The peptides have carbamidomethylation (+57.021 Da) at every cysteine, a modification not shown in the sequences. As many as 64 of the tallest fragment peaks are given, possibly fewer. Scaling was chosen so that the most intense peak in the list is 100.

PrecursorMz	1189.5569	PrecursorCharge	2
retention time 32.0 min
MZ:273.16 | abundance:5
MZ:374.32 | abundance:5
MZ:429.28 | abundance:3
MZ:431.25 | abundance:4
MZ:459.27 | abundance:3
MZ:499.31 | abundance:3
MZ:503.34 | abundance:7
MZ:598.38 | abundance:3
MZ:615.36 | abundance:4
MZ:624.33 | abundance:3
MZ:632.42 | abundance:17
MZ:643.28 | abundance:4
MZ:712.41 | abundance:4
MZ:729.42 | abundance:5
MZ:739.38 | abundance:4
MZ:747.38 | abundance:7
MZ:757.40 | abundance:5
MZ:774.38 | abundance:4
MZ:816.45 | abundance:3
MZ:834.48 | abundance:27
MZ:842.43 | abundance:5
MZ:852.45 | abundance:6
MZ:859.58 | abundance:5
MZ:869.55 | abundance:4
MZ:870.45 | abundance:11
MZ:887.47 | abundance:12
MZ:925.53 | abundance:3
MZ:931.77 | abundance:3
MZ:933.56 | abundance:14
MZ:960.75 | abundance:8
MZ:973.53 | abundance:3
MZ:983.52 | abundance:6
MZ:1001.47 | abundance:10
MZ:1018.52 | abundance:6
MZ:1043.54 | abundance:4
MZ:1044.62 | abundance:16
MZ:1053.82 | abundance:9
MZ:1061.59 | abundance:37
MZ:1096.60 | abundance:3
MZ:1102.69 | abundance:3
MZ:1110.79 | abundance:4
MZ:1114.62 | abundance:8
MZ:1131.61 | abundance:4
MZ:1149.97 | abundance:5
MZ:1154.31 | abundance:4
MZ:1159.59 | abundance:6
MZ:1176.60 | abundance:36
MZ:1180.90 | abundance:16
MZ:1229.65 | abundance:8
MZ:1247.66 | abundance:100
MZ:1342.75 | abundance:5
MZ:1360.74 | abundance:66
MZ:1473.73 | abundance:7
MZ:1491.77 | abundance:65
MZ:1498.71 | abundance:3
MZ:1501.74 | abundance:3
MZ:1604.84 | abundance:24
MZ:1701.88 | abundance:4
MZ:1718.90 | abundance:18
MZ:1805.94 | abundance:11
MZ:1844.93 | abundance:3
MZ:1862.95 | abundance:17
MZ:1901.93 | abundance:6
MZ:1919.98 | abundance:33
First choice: ASNWGGSNLMIADQVSDEEKAR (99%)
Formula: C98H156N30O37S
Calculated mass: 2377.0968 Da
Mass error: +1.0 ppm
Matched intensity: 92%
Cleavages seen: 19 of 21
Residues the ladder does not order: K20-R22
Peak annotations:
y3 374.32
y4 503.34
y5 632.42
y6 747.38
y7 834.48
y8 933.56
y9 1061.59
y10 1176.60
y11 1247.66
y11++ 624.33
y12 1360.74
y13 1491.77
y14 1604.84
y15 1718.90
y16 1805.94
y17 1862.95
y18 1919.98
y18++ 960.75
y19++ 1053.82
y20++ 1110.79
y21++ 1154.31
b3 273.16
b4 459.27
b8 774.38
b9 887.47
b10 1018.52
b11 1131.61
y6-H2O 729.42
y7-H2O 816.45
y9-H2O 1043.54
y10-NH3 1159.59
y11-H2O 1229.65
y12-H2O 1342.75
y13-H2O 1473.73
y15-NH3 1701.88
y17-H2O 1844.93
y18-H2O 1901.93
b5-NH3 499.31
b7-NH3 643.28
b8-NH3 757.40
b9-H2O 869.55
b9-NH3 870.45
b10-NH3 1001.47
b11-NH3 1114.62
a4 431.25
a9 859.58
y9-NH3 or y19-H2O++ 1044.62
parent-H2O++ 1180.90

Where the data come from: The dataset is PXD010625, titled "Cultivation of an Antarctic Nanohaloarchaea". The study cultivates the Antarctic nanohaloarchaeon Candidatus Nanohaloarchaeum antarcticus and shows it depends on the haloarchaeal host Halorubrum lacusprofundi. Proteomics of an enrichment co-culture rich in the nanohaloarchaeon assessed its metabolic pathways and the very large SPEARE protein. Protein from one culture was separated by gel electrophoresis into molecular-weight slices, and each slice was analysed. Conditions of this sample: run type: fraction series; organism: Candidatus Nanohaloarchaeum antarcticus with Halorubrum lacusprofundi (enrichment co-culture); material: cells (whole cell protein extract); extract: SDS-PAGE gel slice, in-gel trypsin digest; fraction: gel slice 52-95 kDa. Protease for the digest: trypsin. Instrument: Orbitrap Fusion Lumos. Fragment masses are of low resolution, good to about 0.5 m/z.